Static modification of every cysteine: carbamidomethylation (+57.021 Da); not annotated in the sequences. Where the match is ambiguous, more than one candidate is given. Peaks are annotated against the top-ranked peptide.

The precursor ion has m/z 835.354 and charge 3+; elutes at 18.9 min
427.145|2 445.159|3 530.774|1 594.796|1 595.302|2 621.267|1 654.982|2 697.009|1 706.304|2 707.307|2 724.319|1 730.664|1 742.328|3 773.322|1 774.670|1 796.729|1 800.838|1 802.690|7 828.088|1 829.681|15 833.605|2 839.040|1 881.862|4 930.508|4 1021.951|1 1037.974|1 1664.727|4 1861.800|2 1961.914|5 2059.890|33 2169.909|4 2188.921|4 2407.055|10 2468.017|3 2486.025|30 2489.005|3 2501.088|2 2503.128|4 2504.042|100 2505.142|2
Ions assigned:
930.51,y8
594.80,y10(2+) +EE
881.86,y14(2+)
1861.80,y15 +V
2059.89,y17 +PT
2188.92,y18 +E
445.16,b4
742.33,b7 +PTV
1664.73,y14-H3PO4
1961.91,y17-H3PO4
1021.95,y17-NH3(2+)
427.15,b4-H2O
724.32,b7-H2O
802.69,precursor-H3PO4(3+)
829.68,precursor-NH3(3+)
2504.04,precursor
595.30,y10(2+)+i
Hits:
1. EGEEPTVYS(ph)DEEEPKDESARK, 0.50
2. EGEEPTVY(ph)SDEEEPKDESARK, 0.35
Positional isomers that this scan does not fully resolve.

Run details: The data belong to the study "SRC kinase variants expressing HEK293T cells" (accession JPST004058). Source organism: Homo sapiens. Conditions of this sample: strain: HEK293T; material: cell lysate; extract: TiO2 phosphopeptide enrichment; genotype: GFP only (control). Cleavage enzyme: trypsin.